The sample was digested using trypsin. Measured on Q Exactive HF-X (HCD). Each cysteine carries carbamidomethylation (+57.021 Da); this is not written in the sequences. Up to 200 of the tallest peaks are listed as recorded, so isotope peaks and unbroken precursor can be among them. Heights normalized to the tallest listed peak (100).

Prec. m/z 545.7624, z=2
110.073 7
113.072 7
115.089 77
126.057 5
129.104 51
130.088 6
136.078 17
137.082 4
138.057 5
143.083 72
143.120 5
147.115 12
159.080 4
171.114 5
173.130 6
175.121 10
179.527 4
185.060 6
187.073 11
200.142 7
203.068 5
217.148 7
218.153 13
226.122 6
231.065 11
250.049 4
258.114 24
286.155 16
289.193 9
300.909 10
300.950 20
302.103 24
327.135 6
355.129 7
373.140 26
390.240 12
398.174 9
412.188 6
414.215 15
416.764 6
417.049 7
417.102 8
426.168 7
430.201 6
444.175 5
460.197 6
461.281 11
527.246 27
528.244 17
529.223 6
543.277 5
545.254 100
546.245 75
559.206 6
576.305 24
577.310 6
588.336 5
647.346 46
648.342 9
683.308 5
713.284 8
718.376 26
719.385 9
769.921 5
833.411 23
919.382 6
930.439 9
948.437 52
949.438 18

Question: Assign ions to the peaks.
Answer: y2 218.153 | y3 289.193 | y4 390.240 | y5 461.281 | y6 576.305 | y7 647.346 | y8 718.376 | y9 833.411 | y10 948.437 | b2 143.083 | b3 258.114 | b4 373.140 | b5 444.175 | y2-H2O 200.142 | y10-H2O 930.439 | b4-H2O 355.129 | b5-H2O 426.168 | a2 115.089 | internal AD-CO 159.080 | internal AD 187.073 | internal DD-CO 203.068 | internal DD 231.065 | internal ADD 302.103 | y6 13C 577.310 | y8 13C 719.385 | y10 13C 949.438

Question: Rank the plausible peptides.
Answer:
1) AADDAADATAKA - secure, 99%